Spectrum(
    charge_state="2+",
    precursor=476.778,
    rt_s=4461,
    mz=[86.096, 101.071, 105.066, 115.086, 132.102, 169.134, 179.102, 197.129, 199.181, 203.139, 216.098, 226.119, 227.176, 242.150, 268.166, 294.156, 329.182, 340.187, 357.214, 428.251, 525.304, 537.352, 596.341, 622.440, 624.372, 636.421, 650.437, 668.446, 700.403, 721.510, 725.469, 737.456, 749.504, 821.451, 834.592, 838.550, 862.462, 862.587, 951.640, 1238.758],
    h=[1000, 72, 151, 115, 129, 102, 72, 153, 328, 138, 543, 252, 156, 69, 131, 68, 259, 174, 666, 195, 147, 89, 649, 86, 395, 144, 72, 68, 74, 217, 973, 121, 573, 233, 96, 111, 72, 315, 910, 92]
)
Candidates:
1. SQLPVAPQL (0.99)
PTMs: none
Elemental formula: C43H73N11O13
Calculated monoisotopic mass: 951.5389 Da
Intensity explained: 52%
Backbone bonds with an ion: 5 of 8
Neutral mass: 951.541 Da
Marked peaks:
m/z 132.10: y1
m/z 357.21: y3
m/z 428.25: y4
m/z 624.37: y6
m/z 737.46: y7
m/z 216.10: b2
m/z 329.18: b3
m/z 525.30: b5
m/z 596.34: b6
m/z 821.45: b8
m/z 242.15: y2-H2O
m/z 340.19: y3-NH3
m/z 169.13: int(PV-CO)
m/z 197.13: int(PV)
m/z 226.12: int(PQ)
m/z 268.17: int(PVA)
m/z 86.10: imm(L/I)
m/z 101.07: imm(Q)
Likely co-fragmented peptide: LLGPRLVLA (2+), giving y2 203.14, b2 227.18, b5 537.35, b6 650.44, y6 668.45, y7 725.47, b7 749.50, y8 838.55, b8 862.59

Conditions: The sample originates from Homo sapiens. The sample: run type: fraction series; strain: SK-N-MC expressing HLA-A*02:01; material: cells; health: Ewing sarcoma; treatment: untreated; extract: HLA class I peptides (bb7.2 immunoprecipitation); fraction: 10. Take into account that no protease digestion was applied to these peptides. Spectra were acquired on Orbitrap Fusion.